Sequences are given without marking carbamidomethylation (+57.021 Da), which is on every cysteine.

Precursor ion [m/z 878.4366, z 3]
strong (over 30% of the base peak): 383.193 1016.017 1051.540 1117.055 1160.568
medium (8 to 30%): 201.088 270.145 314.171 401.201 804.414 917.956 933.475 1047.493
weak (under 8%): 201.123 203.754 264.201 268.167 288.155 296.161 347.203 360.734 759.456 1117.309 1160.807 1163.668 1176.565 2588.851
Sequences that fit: {"(+42.01)-ASLSMAPVNIFRQGADEEKAETAR": 0.90}
Mods: acetylation on the N-terminus; Monoisotopic mass: 2632.2915 Da; Intensity explained: 89%; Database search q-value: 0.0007
Explained peaks: 201.09 -> b2, 201.12 -> int. SL, 268.17 -> int. APV, 270.15 -> int. SLS-H2O, 288.16 -> int. SLS, 296.16 -> b3-H2O, 314.17 -> b3, 347.20 -> y3, 383.19 -> b4-H2O, 401.20 -> b4, 804.41 -> y7, 917.96 -> y16++, 933.48 -> y8, 1016.02 -> y18++, 1051.54 -> y19++, 1117.06 -> y20++, 1160.57 -> y21++, 1176.57 -> y11

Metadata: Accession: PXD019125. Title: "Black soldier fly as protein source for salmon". Sample from Salmo salar. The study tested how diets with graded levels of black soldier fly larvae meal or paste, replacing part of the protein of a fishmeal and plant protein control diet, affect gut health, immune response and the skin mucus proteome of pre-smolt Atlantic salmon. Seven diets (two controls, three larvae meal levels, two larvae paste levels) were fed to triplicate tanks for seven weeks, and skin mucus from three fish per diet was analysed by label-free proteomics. The sample: material: skin mucus; time: 7 weeks of feeding. Digestion protease: trypsin. Spectra were recorded on Q Exactive using HCD fragmentation.